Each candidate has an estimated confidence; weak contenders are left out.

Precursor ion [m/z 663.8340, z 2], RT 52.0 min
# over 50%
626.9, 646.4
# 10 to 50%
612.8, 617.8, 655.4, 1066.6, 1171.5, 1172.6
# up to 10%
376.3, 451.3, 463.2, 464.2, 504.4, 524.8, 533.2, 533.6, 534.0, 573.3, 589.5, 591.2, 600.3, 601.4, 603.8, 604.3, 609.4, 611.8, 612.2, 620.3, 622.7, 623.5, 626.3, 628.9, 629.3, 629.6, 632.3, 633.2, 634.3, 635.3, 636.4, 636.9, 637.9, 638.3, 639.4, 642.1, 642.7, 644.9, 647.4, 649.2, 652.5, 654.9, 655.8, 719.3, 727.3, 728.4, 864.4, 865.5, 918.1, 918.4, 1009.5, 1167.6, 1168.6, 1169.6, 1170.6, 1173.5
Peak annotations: 591.2 = y6, 376.3 = b1, 635.3 = b4, 573.3 = y6-H2O
Sequence: (+304.21)-ASATTQGSGWG, 0.75; or none of these, 0.25

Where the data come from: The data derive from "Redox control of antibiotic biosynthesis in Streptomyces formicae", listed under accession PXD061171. Taxonomy: Streptomyces formicae. Sample conditions: material: whole-cell biomass; medium: SFM agar; time: 5 days growth. Protease: trypsin. The instrument was Orbitrap Eclipse, and the fragmentation method was CID. The fragment scans are low resolution (about ±0.5 m/z).